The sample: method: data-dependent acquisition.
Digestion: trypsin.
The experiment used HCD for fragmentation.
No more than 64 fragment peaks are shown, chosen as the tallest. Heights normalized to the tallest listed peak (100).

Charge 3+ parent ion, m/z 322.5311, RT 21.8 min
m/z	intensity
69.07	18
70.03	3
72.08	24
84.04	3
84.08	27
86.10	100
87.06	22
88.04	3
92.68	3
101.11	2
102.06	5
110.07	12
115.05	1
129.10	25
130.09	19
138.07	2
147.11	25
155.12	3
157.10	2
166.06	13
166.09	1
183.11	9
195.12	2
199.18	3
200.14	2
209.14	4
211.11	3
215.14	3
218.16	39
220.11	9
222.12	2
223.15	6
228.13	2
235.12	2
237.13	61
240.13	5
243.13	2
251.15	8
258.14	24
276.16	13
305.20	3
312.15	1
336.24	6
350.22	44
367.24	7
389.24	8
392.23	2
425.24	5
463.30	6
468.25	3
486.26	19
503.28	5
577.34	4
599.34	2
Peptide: VHIINLEK
Probability: 0.99
Modifications: none
Chemical formula: C44H76N12O12
Calculated monoisotopic mass: 964.5706 Da
Precursor error: +0.9 ppm
Explained intensity: 77%
Bond coverage: 6 of 7
Precursor neutral mass: 964.571 Da
Ions assigned:
y1 +K	147.11
y2 +E	276.16
y3 +L	389.24
y3^2	195.12
y4 +N	503.28
b2 +VH	237.13
b3 +I	350.22
b4 +I	463.30
b5 +N	577.34
y1-H2O	129.10
y1-NH3	130.09
y2-H2O	258.14
y4-NH3	486.26
y5-NH3	599.34
y7-NH3^2	425.24
a2	209.14
internal IN-CO	200.14
internal LE-CO	215.14
internal HI-CO	223.15
internal IN	228.13
internal LE	243.13
internal HI	251.15
immonium V	72.08
immonium E-H2O	84.04
immonium K-NH3	84.08
immonium L/I	86.10
immonium N	87.06
immonium K	101.11
immonium E	102.06
immonium H	110.07